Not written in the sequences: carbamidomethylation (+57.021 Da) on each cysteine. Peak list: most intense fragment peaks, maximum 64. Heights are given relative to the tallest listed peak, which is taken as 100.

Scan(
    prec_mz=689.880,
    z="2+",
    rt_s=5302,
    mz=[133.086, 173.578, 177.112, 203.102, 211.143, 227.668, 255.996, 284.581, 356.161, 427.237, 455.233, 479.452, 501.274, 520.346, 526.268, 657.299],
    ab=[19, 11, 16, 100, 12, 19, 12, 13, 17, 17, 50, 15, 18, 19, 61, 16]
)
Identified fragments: 203.102 [y2], 356.161 [b3], 455.233 [b4], 526.268 [b5], 657.299 [b6], 427.237 [a4], 211.143 [internal PL], 520.346 [internal PLLPV]
Peptide candidates: {"[Gln->pyro-Glu]-QLMVAMPLLPVPS": "good"}
Chemical formula: C64H107N13O16S2
Share of listed intensity explained: 70%
Bond coverage: 5 of 12
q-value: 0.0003
Taxon: Homo sapiens
Measured neutral mass: 1377.745 Da

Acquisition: Taxon: Homo sapiens. The proteins were cleaved with trypsin. Measured on Orbitrap Exploris 480 (HCD).